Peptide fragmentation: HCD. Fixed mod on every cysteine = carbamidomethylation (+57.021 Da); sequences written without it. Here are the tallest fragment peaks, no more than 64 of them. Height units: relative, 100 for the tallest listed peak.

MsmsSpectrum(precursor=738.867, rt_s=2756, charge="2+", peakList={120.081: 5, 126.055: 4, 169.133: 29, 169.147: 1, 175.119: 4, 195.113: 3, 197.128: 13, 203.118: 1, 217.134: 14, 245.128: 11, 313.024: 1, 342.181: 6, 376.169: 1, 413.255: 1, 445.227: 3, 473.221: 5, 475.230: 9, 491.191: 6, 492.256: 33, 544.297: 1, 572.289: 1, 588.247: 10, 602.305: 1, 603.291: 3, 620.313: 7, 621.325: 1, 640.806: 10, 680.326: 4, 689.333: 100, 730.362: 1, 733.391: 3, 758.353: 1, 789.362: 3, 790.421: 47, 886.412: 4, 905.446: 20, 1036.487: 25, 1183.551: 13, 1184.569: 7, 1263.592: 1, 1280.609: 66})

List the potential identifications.
VPPFMDGLQPGYR - high, 99%

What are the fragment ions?
689.333 → y12(2+)
1280.609 → y11
790.421 → y7
492.256 → y4
169.133 → a2
1036.487 → y9
905.446 → y8
217.134 → int(PF-CO)
197.128 → b2
1183.551 → y10
245.128 → int(PF)
640.806 → y11(2+)
588.247 → int(PPFMD)
475.230 → y4-NH3
620.313 → y5
491.191 → int(PFMD)
342.181 → int(PPF)
473.221 → int(PPFM)
120.081 → F immonium
175.119 → y1
680.326 → y12-H2O(2+)
733.391 → y6
603.291 → y5-NH3
195.113 → int(PP)
572.289 → b5
376.169 → int(PFM)
544.297 → a5

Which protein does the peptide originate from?
Protein shisa-2 homolog (SHISA2, Q6UWI4), residues 262 to 274.